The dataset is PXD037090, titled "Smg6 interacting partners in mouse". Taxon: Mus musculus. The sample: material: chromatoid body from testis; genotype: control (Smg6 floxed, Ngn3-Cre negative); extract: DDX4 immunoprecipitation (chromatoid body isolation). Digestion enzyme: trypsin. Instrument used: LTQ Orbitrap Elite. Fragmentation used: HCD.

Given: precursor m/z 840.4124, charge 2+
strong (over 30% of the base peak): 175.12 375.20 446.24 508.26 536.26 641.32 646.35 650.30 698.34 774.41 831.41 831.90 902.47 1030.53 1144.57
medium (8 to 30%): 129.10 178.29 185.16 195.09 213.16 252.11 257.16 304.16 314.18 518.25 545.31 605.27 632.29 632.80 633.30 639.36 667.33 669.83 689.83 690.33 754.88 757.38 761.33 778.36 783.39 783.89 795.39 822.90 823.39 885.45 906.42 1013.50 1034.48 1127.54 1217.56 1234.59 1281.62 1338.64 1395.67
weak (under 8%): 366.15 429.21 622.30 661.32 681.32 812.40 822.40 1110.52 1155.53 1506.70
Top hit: GGGLGGHNQQQTVAAER - 99%
PTMs: none
Formula: C67H110N26O25
Precursor mass error: -2.0 ppm
Intensity explained: 84%
Bond coverage: 15 of 16
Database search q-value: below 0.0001
Species: Mus musculus
Observed mass: 1678.810 Da
Explained peaks:
y1: 175.12
int GH: 195.09
int HN: 252.11
y2: 304.16
int GGHN: 366.15
y3: 375.20
y4-NH3: 429.21
y4: 446.24
a7: 508.26
b7-H2O: 518.25
b7: 536.26
y5: 545.31
a8: 622.30
b8-H2O: 632.29
y11-NH3++: 632.80
y11++: 641.32
y6: 646.35
b8: 650.30
y12-NH3++: 661.32
y12++: 669.83
y13-NH3++: 689.83
y13-NH3++ isotope: 690.33
y13++: 698.34
y14++: 754.88
y7-NH3: 757.38
b9-NH3: 761.33
y7: 774.41
b9: 778.36
y15++: 783.39
y15++ isotope: 783.89
p-H2O++: 831.41
p-NH3++: 831.90
y8-NH3: 885.45
y8: 902.47
b10: 906.42
y9-NH3: 1013.50
y9: 1030.53
b11: 1034.48
y10-NH3: 1127.54
y10: 1144.57
b13-NH3: 1217.56
b13: 1234.59
y11: 1281.62
y12: 1338.64
y13: 1395.67